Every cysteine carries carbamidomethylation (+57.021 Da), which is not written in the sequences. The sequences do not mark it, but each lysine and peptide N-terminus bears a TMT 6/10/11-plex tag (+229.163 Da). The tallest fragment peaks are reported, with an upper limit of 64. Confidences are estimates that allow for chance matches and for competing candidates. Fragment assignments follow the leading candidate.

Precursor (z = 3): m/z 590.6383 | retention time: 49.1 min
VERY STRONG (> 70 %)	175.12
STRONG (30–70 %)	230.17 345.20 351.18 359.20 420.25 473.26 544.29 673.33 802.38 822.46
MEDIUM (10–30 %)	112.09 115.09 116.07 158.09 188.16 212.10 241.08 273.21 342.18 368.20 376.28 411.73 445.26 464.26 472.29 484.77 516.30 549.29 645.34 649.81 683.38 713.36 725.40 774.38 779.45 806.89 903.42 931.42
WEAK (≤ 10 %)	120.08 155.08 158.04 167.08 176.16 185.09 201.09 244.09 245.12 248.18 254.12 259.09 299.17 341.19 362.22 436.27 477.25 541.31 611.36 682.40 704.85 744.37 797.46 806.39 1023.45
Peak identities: 175.12 -> y1, 359.20 -> y3, 472.29 -> y4, 420.25 -> y7²⁺, 484.77 -> y8²⁺, 549.29 -> y9²⁺, 713.36 -> y12²⁺, 345.20 -> b1, 473.26 -> b2, 544.29 -> b3, 673.33 -> b4, 802.38 -> b5, 931.42 -> b6, 649.81 -> b9²⁺, 158.09 -> y1-NH3, 245.12 -> y2-NH3, 341.19 -> y3-H2O, 342.18 -> y3-NH3, 611.36 -> y5-NH3, 725.40 -> y6-NH3, 822.46 -> y7-NH3, 411.73 -> y7-NH3²⁺, 704.85 -> y12-NH3²⁺, 445.26 -> a2, 516.30 -> a3, 645.34 -> a4, 774.38 -> a5, 903.42 -> a6, 167.08 -> internal PS-H2O, 185.09 -> internal PS, 201.09 -> internal AE, 212.10 -> internal PN, 241.08 -> internal EE-H2O, 259.09 -> internal EE, 368.20 -> internal PNR, 112.09 -> R-NH3 immonium, 230.17 -> tag ion
Candidate sequences:
  DQAEEEPNRIPSR [99%]
Modifications: only the fixed ones | Molecular formula: C70[13C]4H121N22[15N]O27 | Calculated monoisotopic mass: 1768.8907 Da | Error: +1.3 ppm | Intensity explained: 79% | Cleavages seen: 9 of 12 | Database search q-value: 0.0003 | Source protein: Mediator of DNA damage checkpoint protein 1 (MDC1, Q14676) | Residues: 1867-1879

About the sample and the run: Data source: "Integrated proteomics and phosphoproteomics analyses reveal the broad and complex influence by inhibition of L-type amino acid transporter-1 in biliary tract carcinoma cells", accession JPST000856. In terms of species, the sample is from Homo sapiens. Sample details: strain: KKU-213; material: biliary tract cancer cells; extract: whole proteome. Enzyme: trypsin. The data come from Q Exactive.